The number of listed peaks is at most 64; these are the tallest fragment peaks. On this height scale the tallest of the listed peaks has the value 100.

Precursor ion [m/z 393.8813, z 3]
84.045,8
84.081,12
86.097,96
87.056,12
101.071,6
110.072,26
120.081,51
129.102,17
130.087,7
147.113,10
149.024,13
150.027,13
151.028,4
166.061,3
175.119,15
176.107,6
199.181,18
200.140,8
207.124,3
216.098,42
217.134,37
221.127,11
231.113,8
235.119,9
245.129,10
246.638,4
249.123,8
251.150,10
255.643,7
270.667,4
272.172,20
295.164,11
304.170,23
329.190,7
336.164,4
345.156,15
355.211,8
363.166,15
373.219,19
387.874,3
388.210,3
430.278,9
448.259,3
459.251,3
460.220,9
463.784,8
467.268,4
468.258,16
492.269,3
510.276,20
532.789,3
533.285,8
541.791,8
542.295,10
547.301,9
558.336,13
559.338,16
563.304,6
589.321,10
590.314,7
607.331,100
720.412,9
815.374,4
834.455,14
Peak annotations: 607.331 [y5+], 86.097 [imm(L/I)], 120.081 [imm(F)], 216.098 [internal TN], 217.134 [a2+], 110.072 [imm(H)], 304.170 [y5++], 510.276 [y4+], 272.172 [y2+], 373.219 [y3+], 468.258 [y8++], 175.119 [y1+], 363.166 [internal FTN], 345.156 [internal FTN-H2O], 834.455 [y7+], 87.056 [imm(N)], 221.127 [internal FT-CO], 295.164 [y5-H2O++], 245.129 [b2+], 589.321 [y5-H2O+], 542.295 [y9++ M+1], 720.412 [y6+], 235.119 [internal PH], 460.220 [b4+], 355.211 [y3-H2O+], 231.113 [internal FT-H2O], 541.791 [y9++], 249.123 [internal FT], 255.643 [y4++], 590.314 [prec++], 246.638 [y4-H2O++], 336.164 [internal PHT], 492.269 [y4-H2O+], 388.210 [prec-NH3+++], 532.789 [y9-H2O++], 387.874 [prec-H2O+++], 459.251 [y8-H2O++], 207.124 [internal PH-CO]
Suggested sequence: PFTNLPHTPR
Confidence: 99%
Precursor mass error: +2.1 ppm; Bond coverage: 9 of 9; Source protein: ATP-dependent RNA helicase DHX15 (DHX15, O43143); Residues: 117-126; Neutral mass: 1178.622 Da; Order taken from the database: none

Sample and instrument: The origin of the sample is Homo sapiens. Sample details: run type: fraction series; strain: Hep3B; material: cells; health: hepatocellular carcinoma; method: Q Exactive, data-dependent LC-MS/MS; fraction: fraction 14. For these spectra the fragmentation method was HCD.